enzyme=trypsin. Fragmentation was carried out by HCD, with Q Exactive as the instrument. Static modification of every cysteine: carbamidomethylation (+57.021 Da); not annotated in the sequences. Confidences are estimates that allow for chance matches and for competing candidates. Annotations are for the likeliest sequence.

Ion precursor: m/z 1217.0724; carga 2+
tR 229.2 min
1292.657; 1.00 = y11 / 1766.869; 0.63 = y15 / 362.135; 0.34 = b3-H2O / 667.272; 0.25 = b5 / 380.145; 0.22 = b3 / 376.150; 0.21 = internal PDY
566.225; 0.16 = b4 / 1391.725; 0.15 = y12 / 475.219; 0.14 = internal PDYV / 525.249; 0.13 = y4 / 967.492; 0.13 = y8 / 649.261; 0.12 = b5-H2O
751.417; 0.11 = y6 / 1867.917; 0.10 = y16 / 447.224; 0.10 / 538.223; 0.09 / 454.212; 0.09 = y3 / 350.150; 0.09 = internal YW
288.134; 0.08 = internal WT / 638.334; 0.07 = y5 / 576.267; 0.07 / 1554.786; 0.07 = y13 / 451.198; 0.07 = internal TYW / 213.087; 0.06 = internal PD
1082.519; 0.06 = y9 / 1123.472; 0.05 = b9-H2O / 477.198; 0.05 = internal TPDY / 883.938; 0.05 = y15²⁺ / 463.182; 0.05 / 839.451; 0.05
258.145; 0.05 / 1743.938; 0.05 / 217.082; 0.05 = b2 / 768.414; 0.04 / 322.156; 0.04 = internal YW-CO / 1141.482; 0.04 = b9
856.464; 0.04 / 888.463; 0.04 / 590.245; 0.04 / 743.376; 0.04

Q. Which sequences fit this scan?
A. DTYWTPDYVPLDTDLLACFK
ID confidence: almost certain, 99%

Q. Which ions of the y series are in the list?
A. y3, y4, y5, y6, y8, y9, y11, y12, y13, y15 and y16.

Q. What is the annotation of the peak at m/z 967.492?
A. For m/z 967.492, the assignment is y8: the last 8 residues (TDLLACFK), charge 1+.

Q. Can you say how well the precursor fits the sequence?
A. That is an error of +2.3 ppm, since the calculated m/z is 1217.0696.

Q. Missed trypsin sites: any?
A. None.